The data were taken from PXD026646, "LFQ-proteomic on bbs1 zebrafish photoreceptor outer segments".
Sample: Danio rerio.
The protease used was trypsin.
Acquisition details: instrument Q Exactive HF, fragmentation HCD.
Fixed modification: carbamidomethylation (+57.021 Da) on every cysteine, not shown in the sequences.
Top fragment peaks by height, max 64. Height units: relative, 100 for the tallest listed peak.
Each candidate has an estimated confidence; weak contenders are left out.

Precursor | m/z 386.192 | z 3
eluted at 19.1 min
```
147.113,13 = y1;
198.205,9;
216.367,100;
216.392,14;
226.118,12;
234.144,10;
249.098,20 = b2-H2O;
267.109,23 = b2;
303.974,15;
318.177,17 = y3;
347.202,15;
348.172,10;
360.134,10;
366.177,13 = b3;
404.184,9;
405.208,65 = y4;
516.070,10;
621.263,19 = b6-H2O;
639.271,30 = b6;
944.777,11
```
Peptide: EHVGTDLSGNK (0.99)
Chemical formula: C47H77N15O19
Calculated monoisotopic mass: 1155.5520 Da
Matched intensity: 47%
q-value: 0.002
Protein: NADH dehydrogenase [ubiquinone] 1 alpha subcomplex assembly factor 2 (ndufaf2, A9C3R5)
Residues: 17-27
Precursor neutral mass: 1155.554 Da